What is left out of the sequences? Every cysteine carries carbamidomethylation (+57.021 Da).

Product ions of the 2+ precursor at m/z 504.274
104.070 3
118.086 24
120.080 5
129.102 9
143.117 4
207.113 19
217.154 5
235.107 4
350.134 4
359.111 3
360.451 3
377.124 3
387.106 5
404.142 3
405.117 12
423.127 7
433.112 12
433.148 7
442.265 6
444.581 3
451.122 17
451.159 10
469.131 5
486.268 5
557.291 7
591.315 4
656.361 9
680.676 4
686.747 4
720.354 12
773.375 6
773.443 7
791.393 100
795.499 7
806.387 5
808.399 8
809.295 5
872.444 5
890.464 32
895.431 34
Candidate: SFDKLEAVV [0.99]
Molecular formula: C46H74N10O15
Backbone bonds with an ion: 6 of 8
Protein: Replication factor C subunit 4 (RFC4, P35249)
Residues: 285-293
Observed mass: 1006.533 Da
Stretches of unproven order: S1-F2, K4-L5
Fragment matches:
118.086 → y1
120.080 → imm(F)
207.113 → a2
217.154 → y2
235.107 → b2
350.134 → b3
442.265 → internal-KLEA
591.315 → b5
720.354 → b6
773.375 → b7-H2O
773.443 → y7
791.393 → b7
872.444 → b8-H2O
890.464 → b8

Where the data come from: The biological source of the sample is Homo sapiens. Immunopeptidomics of the Jurkat T-cell leukemia line, in which HLA class I peptides were isolated after cell lysis with different detergents at concentrations above or below their critical micelle concentration. The data serve to test a computational pipeline that refines peptide-spectrum assignment using the HLA allele binding specificities of the cell line. The peptides were not produced by a protease digestion step. What were the spectra measured on? Orbitrap Fusion Lumos.